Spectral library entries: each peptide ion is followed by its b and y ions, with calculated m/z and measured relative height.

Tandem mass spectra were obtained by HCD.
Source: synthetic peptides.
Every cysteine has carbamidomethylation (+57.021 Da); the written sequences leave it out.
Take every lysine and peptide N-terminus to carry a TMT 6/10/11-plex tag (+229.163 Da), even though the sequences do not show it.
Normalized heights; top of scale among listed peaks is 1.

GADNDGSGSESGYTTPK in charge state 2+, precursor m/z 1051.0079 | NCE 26
```
287.192	0.040 "b1"
358.229	0.050 "b2"
376.276	0.080 "y1"
473.256	0.390 "b3"
473.328	1.000 "y2"
574.376	0.170 "y3"
587.299	0.060 "b4"
675.424	0.130 "y4"
702.326	0.590 "b5"
759.347	0.050 "b6"
838.487	0.040 "y5"
846.379	0.070 "b7"
895.509	0.090 "y6"
903.401	0.050 "b8"
982.541	0.120 "y7"
990.433	0.050 "b9"
1111.583	0.040 "y8"
1119.475	0.120 "b10"
1198.615	0.030 "y9"
1206.507	0.070 "b11"
1255.637	0.060 "y10"
1263.529	0.090 "b12"
1342.669	0.030 "y11"
1399.690	0.320 "y12"
1426.592	0.120 "b13"
1514.717	0.020 "y13"
1527.640	0.100 "b14"
1743.787	0.030 "y15"
```

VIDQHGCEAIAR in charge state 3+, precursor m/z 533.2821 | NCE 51
```
175.119	0.600 "y1"
246.156	0.140 "y2"
329.239	0.910 "b1"
359.240	0.060 "y3"
411.737	0.040 "b5++"
430.277	0.190 "y4"
440.248	0.040 "b6++"
442.323	0.320 "b2"
557.350	1.000 "b3"
685.408	0.170 "b4"
719.350	0.050 "y6"
776.372	0.160 "y7"
913.431	0.010 "y8"
```

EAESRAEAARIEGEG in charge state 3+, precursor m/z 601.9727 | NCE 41
```
205.082	0.033 "y2"
262.103	0.067 "y3"
359.213	0.300 "b1"
391.146	0.033 "y4"
401.716	0.300 "b5++"
430.250	0.433 "b2"
437.235	0.067 "b6++"
501.746	0.267 "y10++"
537.275	0.233 "b8++"
559.292	0.933 "b3"
572.793	0.233 "b9++"
623.313	1.000 "y12++"
646.325	0.133 "b4"
660.331	0.067 "y6"
707.386	0.033 "b11++"
723.353	0.233 "y14++"
731.368	0.200 "y7"
802.405	0.333 "y8"
931.448	0.167 "y9"
1002.485	0.367 "y10"
```

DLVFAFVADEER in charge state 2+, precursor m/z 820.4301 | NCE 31
```
175.119	0.625 "y1"
304.162	0.875 "y2"
345.197	0.750 "b1"
433.204	1.000 "y3"
458.281	0.500 "b2"
557.350	1.000 "b3"
704.418	0.375 "b4"
775.455	0.500 "b5"
865.405	0.250 "y7"
922.524	0.250 "b6"
936.442	0.250 "y8"
1083.510	0.500 "y9"
1092.629	0.125 "b8"
1207.656	0.250 "b9"
```

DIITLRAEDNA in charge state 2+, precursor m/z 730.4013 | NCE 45
```
204.098	0.030 "y2"
345.197	1.000 "b1"
458.281	0.480 "b2"
471.303	0.040 "b6++"
571.365	0.320 "b3"
628.856	0.050 "b9++"
672.413	0.190 "b4"
675.306	0.010 "y6"
785.497	0.040 "b5"
788.390	0.010 "y7"
889.437	0.010 "y8"
1002.521	0.020 "y9"
1115.605	0.030 "y10"
```

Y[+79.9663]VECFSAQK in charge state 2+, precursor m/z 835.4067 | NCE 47
```
376.276	0.460 "y1"
473.200	1.000 "b1"
504.334	0.170 "y2"
572.268	0.230 "b2"
575.371	0.120 "y3"
662.403	0.100 "y4"
701.311	0.260 "b3"
809.472	0.040 "y5"
861.342	0.110 "b4"
969.503	0.020 "y6"
1008.410	0.030 "b5"
1095.442	0.010 "b6"
1098.545	0.010 "y7"
```

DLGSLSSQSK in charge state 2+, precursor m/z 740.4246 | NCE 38
```
345.197	1.000 "b1"
376.276	0.280 "y1"
458.281	0.240 "b2"
463.308	0.300 "y2"
515.303	0.220 "b3"
591.366	0.110 "y3"
602.335	0.330 "b4"
678.398	0.170 "y4"
715.419	0.170 "b5"
765.430	0.220 "y5"
802.451	0.140 "b6"
878.514	0.070 "y6"
889.483	0.060 "b7"
965.547	0.050 "y7"
1017.541	0.070 "b8"
1022.568	0.130 "y8"
1104.573	0.030 "b9"
1135.652	0.100 "y9"
```

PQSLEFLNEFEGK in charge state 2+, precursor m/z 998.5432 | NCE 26
```
327.223	0.020 "b1"
376.276	0.230 "y1"
433.297	1.000 "y2"
455.282	0.370 "b2"
542.314	0.290 "b3"
562.340	0.230 "y3"
655.398	0.390 "b4"
709.408	0.430 "y4"
784.440	0.590 "b5"
835.435	0.030 "y12++"
838.451	0.190 "y5"
931.509	0.350 "b6"
952.494	0.450 "y6"
1044.593	0.360 "b7"
1065.578	0.290 "y7"
1158.636	0.100 "b8"
1212.646	0.310 "y8"
1287.678	0.180 "b9"
1341.689	0.210 "y9"
1434.747	0.080 "b10"
1454.773	0.060 "y10"
1563.789	0.190 "b11"
1620.811	0.040 "b12"
```